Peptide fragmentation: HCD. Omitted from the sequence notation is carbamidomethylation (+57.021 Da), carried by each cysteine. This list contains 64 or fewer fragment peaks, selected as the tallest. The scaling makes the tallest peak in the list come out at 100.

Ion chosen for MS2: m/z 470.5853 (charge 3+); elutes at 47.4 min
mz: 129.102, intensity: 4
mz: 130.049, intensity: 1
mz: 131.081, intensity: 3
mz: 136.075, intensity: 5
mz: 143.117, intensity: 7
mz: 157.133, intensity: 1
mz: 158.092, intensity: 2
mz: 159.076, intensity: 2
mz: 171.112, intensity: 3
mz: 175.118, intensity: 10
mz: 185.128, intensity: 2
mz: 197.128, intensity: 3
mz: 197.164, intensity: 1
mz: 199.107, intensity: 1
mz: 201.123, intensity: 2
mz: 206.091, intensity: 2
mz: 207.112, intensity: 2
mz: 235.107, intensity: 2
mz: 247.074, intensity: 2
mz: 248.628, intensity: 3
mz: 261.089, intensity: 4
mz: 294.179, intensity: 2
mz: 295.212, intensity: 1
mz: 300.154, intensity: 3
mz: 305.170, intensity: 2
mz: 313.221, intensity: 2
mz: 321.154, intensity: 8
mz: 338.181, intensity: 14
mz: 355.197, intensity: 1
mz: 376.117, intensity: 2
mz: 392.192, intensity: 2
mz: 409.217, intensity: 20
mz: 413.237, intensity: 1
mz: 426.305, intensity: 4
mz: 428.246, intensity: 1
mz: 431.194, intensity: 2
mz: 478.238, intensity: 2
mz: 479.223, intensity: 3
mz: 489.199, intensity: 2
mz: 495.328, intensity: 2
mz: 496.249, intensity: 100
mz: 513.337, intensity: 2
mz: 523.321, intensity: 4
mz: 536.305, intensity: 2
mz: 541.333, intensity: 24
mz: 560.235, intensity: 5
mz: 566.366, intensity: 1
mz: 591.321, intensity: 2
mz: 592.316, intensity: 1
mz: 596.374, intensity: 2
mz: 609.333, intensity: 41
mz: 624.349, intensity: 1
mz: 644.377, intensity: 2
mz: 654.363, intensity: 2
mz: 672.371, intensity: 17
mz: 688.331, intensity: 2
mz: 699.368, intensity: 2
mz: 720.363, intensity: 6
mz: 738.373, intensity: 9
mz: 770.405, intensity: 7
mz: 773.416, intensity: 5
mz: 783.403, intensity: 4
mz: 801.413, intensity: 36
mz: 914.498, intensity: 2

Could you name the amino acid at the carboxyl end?
The residue is arginine (R).

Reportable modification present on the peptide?
The answer is no.

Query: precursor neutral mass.
Taking the proton mass 1.00728 off the m/z and then multiplying by 3 gives 1408.734 Da.

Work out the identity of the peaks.
y1 175.118
y2 338.181
y3 409.217
y4 496.249
y4++ 248.628
y5 609.333
y5++ 305.170
y6 738.373
b3 313.221
b4 426.305
b5 541.333
b6 672.371
b7 801.413
b8 914.498
y1-NH3 158.092
y2-NH3 321.154
y3-NH3 392.192
y4-H2O 478.238
y4-NH3 479.223
y5-H2O 591.321
y6-H2O 720.363
b3-H2O 295.212
b5-H2O 523.321
b6-H2O 654.363
b7-H2O 783.403
a5 513.337
a6 644.377
a7 773.416
int. SA-CO 131.081
int. LA-CO 157.133
int. SA 159.076
int. LA 185.128
int. IS 201.123
int. AY-CO 207.112
int. AY 235.107
int. DM 247.074
int. ME 261.089
int. ALD 300.154
int. DME 376.117
int. LALD 413.237
int. ALDM 431.194
int. LDME 489.199
Y immonium 136.075

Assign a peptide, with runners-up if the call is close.
KLALDMEISAYR
How sure: 0.99

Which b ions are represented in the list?
b3, b4, b5, b6, b7 and b8.

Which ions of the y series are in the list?
y1, y2, y3, y4, y5 and y6.

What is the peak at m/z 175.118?
The annotation at m/z 175.118 is y1, which stands for the last residue (R), charge 1+.

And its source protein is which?
Lamin-B1 (LMNB1, P20700), residues 367 to 378.